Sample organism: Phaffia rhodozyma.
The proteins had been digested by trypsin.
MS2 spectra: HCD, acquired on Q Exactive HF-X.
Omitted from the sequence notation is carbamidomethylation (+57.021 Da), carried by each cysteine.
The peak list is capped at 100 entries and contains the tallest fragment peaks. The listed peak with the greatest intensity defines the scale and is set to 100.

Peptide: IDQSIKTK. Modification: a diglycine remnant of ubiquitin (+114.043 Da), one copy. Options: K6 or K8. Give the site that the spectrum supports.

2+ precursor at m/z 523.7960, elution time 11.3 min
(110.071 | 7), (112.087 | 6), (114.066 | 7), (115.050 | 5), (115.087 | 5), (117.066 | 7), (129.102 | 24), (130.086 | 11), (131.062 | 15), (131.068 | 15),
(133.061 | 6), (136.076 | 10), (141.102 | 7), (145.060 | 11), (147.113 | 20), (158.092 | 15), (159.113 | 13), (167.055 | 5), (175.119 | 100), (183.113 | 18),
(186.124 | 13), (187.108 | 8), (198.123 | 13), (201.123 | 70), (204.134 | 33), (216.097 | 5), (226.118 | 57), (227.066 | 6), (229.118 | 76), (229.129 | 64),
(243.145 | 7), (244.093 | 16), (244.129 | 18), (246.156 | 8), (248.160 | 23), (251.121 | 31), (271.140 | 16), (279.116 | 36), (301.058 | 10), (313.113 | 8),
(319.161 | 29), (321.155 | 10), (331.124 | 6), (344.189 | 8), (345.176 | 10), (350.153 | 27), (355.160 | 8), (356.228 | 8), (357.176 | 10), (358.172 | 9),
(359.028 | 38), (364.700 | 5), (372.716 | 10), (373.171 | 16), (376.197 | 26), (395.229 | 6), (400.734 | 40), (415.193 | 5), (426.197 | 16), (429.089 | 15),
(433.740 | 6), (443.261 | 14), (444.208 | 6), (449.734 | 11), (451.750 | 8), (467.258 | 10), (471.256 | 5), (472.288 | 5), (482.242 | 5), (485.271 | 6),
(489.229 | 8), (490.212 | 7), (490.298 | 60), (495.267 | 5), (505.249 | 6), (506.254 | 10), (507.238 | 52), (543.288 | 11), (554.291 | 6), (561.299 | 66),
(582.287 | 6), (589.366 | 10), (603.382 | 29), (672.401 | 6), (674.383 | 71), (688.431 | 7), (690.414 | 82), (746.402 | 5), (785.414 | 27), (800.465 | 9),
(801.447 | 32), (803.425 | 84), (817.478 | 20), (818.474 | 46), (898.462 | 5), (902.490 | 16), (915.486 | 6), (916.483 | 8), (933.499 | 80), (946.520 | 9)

Position of the modification: K6. Written out: IDQSIK(+114.04)TK. The signal assigned to y1 at 147.113 and y2 at 248.160 is compatible with K6 and not with K8.

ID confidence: 99%
Assignments:
* 147.113 = y1 +K
* 248.160 = y2 +T
* 490.298 = y3 +K(+114.04)
* 603.382 = y4 +I
* 690.414 = y5 +S
* 818.474 = y6 +Q
* 933.499 = y7 +D
* 467.258 = y7 2+
* 229.118 = b2 +ID
* 357.176 = b3 +Q
* 444.208 = b4 +S
* 129.102 = y1-H2O
* 130.086 = y1-NH3
* 472.288 = y3-H2O
* 672.401 = y5-H2O
* 800.465 = y6-H2O
* 801.447 = y6-NH3
* 400.734 = y6-H2O 2+
* 915.486 = y7-H2O
* 426.197 = b4-H2O
* 201.123 = a2
* 313.113 = internal-DQS-H2O
* 331.124 = internal-DQS
* 443.261 = internal-SIK(+114.04)